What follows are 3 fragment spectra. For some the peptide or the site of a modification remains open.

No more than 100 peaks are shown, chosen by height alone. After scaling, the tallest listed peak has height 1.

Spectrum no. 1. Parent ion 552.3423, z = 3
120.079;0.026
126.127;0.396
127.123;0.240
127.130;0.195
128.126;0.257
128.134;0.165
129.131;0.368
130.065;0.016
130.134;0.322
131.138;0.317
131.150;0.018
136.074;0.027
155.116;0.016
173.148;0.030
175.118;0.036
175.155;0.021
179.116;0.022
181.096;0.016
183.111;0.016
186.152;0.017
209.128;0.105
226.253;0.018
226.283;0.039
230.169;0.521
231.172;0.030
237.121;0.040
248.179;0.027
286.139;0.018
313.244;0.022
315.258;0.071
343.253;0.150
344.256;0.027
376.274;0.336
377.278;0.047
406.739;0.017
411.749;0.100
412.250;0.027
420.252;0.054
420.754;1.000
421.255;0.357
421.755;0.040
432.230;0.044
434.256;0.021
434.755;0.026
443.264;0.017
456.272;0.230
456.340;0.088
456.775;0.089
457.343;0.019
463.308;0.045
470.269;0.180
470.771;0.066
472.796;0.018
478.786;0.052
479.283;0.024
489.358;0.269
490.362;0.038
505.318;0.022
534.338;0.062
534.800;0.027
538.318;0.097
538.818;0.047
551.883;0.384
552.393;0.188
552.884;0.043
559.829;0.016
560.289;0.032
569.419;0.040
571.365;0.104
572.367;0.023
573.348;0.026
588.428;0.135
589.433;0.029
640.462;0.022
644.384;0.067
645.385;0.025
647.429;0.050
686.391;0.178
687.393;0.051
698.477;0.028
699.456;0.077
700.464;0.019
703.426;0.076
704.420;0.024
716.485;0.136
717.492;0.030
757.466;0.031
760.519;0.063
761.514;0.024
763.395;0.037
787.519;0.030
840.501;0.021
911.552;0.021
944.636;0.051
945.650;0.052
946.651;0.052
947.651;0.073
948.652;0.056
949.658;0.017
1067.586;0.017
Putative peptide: unidentified

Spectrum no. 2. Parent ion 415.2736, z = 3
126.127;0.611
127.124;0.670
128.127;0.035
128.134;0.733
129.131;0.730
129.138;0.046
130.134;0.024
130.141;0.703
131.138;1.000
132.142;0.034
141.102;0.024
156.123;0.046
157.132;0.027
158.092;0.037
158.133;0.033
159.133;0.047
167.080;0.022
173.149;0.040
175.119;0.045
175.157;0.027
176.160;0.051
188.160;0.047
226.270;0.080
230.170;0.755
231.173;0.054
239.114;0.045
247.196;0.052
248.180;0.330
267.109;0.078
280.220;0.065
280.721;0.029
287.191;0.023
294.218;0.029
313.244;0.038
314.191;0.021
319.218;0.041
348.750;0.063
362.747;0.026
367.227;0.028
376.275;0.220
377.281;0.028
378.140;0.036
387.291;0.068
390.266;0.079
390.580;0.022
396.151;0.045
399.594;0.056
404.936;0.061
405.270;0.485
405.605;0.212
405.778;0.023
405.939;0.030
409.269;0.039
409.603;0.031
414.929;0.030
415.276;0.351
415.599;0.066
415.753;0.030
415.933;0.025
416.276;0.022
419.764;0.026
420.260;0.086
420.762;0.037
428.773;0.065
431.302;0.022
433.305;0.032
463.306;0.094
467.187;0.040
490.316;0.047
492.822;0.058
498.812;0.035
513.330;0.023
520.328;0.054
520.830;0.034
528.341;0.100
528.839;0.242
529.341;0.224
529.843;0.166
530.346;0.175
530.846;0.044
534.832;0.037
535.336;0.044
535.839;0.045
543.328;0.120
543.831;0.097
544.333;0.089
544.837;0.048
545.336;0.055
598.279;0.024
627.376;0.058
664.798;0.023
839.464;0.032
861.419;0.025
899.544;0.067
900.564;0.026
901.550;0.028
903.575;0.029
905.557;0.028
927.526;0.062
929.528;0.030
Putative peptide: none found

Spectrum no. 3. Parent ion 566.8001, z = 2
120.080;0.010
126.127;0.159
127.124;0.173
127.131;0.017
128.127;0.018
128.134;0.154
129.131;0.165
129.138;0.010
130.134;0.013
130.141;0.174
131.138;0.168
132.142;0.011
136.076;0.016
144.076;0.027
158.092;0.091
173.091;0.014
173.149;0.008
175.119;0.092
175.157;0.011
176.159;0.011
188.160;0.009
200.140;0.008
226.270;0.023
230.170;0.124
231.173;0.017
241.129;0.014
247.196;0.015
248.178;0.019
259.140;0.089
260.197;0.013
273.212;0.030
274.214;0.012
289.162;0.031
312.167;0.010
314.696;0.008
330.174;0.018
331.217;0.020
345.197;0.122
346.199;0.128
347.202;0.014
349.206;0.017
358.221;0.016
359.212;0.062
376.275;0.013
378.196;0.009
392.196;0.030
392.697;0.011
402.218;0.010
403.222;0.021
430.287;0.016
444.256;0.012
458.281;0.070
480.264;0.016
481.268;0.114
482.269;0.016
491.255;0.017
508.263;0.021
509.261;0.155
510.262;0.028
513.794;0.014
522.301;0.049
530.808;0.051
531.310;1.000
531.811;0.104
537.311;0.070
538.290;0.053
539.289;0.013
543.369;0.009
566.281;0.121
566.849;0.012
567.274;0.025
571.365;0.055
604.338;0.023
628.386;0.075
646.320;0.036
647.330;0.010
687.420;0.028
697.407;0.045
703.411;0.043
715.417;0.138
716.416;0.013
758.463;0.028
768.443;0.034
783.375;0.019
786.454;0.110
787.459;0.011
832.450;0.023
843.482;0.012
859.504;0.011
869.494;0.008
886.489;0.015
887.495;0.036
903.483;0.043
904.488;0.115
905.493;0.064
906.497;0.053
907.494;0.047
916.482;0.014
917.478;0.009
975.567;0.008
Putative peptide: unassigned

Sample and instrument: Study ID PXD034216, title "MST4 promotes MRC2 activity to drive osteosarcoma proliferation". Sample organism: Homo sapiens. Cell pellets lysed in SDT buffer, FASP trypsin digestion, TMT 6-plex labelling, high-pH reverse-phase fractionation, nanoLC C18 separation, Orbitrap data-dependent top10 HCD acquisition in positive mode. Experimental condition: strain: SaOS-2; material: osteosarcoma cells; tmt mix: MST4 overexpression and empty vector control, three replicates each. The protease used was trypsin. Mass spectrometer Orbitrap Fusion, fragmentation HCD.